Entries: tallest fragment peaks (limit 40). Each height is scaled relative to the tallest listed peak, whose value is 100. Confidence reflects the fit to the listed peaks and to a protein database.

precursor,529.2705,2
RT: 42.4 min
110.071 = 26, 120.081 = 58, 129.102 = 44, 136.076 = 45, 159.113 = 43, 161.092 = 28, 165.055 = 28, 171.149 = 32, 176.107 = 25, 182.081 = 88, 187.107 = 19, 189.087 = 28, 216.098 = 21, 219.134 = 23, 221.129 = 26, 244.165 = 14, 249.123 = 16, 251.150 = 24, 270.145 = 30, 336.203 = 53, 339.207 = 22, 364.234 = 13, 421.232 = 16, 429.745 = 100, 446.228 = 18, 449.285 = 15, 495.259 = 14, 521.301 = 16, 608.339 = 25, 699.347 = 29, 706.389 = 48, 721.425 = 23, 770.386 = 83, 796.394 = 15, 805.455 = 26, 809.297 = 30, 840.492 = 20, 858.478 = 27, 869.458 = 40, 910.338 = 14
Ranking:
- TSVAM[Oxidation]RTLY - very strong, 99%
Molecular formula: C45H76N12O15S | Monoisotopic mass: 1056.5274 Da | Mass error: -0.9 ppm | Matched intensity: 35% | Cleavages seen: 4 of 8 | Taxon: Homo sapiens | Order not shown by the fragments: T1-S2, M5-L8
Labelled peaks:
y(1): 182.081
y(5): 699.347
y(6): 770.386
y(7): 869.458
b(2): 189.087
y(6)-CH4SO: 706.389
y(7)-CH4SO: 805.455
b(3)-H2O: 270.145
a(2): 161.092
imm(Y): 136.076
Apparently also in the isolation window: VVHLIKNAY (2+, m/z 528.81): b(3) 336.203, b(4) 449.285, y(4) 495.259, y(5) 608.339, y(6) 721.425, y(7) 858.478

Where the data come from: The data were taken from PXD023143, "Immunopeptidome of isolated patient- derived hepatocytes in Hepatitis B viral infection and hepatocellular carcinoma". In terms of species, the sample is from Homo sapiens. Recorded for this sample: extract: HLA-I bound peptides (immunoprecipitation). The spectra come from peptides that were not subjected to protease digestion. Fragmentation was carried out by HCD, with Orbitrap Fusion Lumos as the instrument.